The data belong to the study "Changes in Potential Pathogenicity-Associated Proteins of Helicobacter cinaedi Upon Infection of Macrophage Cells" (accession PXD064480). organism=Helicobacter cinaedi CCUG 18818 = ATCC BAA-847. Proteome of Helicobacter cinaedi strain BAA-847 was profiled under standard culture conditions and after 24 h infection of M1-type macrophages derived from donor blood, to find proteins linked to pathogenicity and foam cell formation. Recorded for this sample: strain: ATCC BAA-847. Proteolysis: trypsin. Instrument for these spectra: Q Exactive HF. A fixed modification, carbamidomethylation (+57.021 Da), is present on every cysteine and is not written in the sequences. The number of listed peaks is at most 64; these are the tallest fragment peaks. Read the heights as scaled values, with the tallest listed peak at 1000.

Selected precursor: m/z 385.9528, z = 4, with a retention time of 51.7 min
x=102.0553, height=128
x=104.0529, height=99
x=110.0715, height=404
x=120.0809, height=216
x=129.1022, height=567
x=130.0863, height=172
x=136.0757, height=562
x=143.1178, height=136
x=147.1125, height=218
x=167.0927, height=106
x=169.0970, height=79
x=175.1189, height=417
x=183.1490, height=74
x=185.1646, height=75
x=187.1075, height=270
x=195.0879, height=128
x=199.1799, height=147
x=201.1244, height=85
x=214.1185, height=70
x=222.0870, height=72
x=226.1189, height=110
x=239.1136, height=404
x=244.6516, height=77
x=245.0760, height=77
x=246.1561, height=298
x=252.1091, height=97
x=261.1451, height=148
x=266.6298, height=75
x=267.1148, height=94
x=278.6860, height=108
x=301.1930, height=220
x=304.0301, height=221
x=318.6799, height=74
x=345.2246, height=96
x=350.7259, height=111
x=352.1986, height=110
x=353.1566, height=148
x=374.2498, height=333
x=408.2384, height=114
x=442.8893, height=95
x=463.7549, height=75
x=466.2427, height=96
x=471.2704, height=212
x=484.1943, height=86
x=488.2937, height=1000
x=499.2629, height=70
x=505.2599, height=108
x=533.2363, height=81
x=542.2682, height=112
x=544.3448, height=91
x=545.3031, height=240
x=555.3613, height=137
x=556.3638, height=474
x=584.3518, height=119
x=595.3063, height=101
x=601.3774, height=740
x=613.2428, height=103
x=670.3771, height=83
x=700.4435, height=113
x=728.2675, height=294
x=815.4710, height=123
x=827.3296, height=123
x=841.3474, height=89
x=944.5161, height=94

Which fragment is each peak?
- 175.1189: y1
- 246.1561: y2
- 374.2498: y3
- 488.2937: y4
- 244.6516: y4 2+
- 601.3774: y5
- 301.1930: y5 2+
- 700.4435: y6
- 350.7259: y6 2+
- 815.4710: y7
- 408.2384: y7 2+
- 944.5161: y8
- 595.3063: y10 2+
- 442.8893: y11 3+
- 352.1986: b3
- 466.2427: b4
- 841.3474: b7
- 471.2704: y4-NH3
- 584.3518: y5-NH3
- 463.7549: y8-H2O 2+
- 239.1136: internal TH
- 245.0760: internal ED
- 252.1091: internal HN
- 353.1566: internal THN
- 484.1943: internal THNM
- 102.0553: E immonium
- 104.0529: M immonium
- 110.0715: H immonium

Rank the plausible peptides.
LTHNMEDVLNKAR, 99%

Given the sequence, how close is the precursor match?
Using the theoretical m/z of 385.9530, one obtains an error of -0.4 ppm.

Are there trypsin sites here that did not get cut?
1, after K11.

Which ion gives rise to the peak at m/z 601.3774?
It is y5 at m/z 601.3774: the last 5 residues (LNKAR), charge 1+.